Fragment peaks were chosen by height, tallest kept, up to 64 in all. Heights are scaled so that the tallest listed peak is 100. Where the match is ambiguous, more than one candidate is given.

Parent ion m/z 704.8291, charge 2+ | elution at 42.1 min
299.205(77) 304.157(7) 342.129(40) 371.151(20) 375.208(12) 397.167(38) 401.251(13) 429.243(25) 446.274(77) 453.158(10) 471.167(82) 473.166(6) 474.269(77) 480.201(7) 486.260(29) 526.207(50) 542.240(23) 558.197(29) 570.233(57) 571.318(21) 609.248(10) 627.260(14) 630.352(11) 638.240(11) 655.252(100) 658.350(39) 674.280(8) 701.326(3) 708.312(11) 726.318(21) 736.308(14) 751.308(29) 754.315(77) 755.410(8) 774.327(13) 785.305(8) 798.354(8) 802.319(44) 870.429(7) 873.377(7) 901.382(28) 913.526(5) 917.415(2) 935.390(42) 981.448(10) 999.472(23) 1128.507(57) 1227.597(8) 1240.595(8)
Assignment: GLGVFPSPDEEVY (99%)
Mods: none
Calculated monoisotopic mass: 1407.6558 Da
Intensity explained: 58%
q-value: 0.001
Protein match: Laccase BP76 (A0A0S3AND7)
Position in protein: 351-363
Cleavage: one end was not made by the enzyme
Marked peaks: 655.252 (int. PSPDEE), 471.167 (int. PDEE), 446.274 (a5), 474.269 (b5), 1128.507 (b11), 570.233 (int. PDEEV), 526.207 (int. PSPDE), 935.390 (y8), 342.129 (int. PDE), 658.350 (b7), 397.167 (int. PSPD), 751.308 (y6), 999.472 (b10), 571.318 (b6), 630.352 (a7), 981.448 (b10-H2O), 755.410 (b8), 870.429 (b9)

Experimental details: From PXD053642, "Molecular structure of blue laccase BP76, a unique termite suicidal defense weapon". The sample was prepared from Neocapritermes taracua. The digesting enzyme was trypsin. Spectra from timsTOF SCP.